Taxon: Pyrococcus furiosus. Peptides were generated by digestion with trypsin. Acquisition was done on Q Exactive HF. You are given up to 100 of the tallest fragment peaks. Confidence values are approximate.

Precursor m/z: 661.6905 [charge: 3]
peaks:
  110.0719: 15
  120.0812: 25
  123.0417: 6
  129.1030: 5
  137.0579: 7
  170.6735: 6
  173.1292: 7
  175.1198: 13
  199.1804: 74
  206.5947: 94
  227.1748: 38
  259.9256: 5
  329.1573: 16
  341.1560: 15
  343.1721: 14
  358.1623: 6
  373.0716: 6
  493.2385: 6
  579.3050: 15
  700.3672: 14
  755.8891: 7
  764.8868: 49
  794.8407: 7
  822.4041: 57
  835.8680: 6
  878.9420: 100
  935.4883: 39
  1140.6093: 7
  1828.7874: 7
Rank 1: ILLDELENVRENEQIR
Confidence: probable
PTMs: none | Formula: C84H143N25O30 | Calculated monoisotopic mass: 1982.0433 Da | Mass error: +3.2 ppm | Share of listed intensity explained: 62% | Cleavages seen: 7 of 15 | Precursor neutral mass: 1982.050 Da | Order not fixed by the main ion series: L6-E7, N8-I15
Annotation: {"175.1198": "y1", "199.1804": "a2", "227.1748": "b2", "358.1623": "internal LDE", "579.3050": "y9 2+", "700.3672": "y11 2+", "755.8891": "y12-H2O 2+", "764.8868": "y12 2+", "822.4041": "y13 2+", "878.9420": "y14 2+", "935.4883": "y15 2+"}